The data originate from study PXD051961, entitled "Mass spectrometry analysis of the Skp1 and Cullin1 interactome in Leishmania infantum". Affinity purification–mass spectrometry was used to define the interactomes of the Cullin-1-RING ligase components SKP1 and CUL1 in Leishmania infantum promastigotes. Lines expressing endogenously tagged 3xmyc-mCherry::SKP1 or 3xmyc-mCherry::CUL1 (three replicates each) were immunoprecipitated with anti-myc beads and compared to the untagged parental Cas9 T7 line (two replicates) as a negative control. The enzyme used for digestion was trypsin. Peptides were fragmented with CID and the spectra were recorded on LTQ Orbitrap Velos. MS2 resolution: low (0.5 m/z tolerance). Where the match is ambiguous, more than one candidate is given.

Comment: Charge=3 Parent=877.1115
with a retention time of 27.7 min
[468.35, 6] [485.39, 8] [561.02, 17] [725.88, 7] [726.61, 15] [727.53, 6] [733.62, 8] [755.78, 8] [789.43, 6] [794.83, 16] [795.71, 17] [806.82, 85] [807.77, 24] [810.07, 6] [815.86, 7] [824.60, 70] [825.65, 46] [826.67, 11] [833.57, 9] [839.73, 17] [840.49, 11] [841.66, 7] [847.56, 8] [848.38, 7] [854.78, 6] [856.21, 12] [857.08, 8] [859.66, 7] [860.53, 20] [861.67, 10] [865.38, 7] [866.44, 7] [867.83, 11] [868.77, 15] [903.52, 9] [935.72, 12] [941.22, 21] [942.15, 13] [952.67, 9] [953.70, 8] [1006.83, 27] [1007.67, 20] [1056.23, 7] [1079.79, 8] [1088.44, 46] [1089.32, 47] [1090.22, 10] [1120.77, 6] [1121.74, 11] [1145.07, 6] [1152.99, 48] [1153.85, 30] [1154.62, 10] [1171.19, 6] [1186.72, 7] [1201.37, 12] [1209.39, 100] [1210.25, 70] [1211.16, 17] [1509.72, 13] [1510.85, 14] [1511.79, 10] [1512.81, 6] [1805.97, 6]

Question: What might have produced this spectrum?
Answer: LVLEYMEYHC(cam)GNPAQPIEKPLK - firm, 99%

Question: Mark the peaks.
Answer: 1209.39 -> y20^2, 806.82 -> y20^3, 824.60 -> y7, 1152.99 -> y19^2, 1088.44 -> y18^2, 825.65 -> y7 13C, 1006.83 -> y17^2, 941.22 -> y16^2, 860.53 -> b7-H2O, 561.02 -> y10^2, 839.73 -> b14^2 or y21^3, 794.83 -> y14^2 or b13-H2O^2, 726.61 -> y13^2, 1510.85 -> b12 13C, 1509.72 -> b12, 861.67 -> b7-H2O 13C, 952.67 -> y8, 903.52 -> b15^2, 755.78 -> b12^2, 485.39 -> y4, 725.88 -> y18^3, 1120.77 -> y10, 468.35 -> y4-NH3, 1805.97 -> b15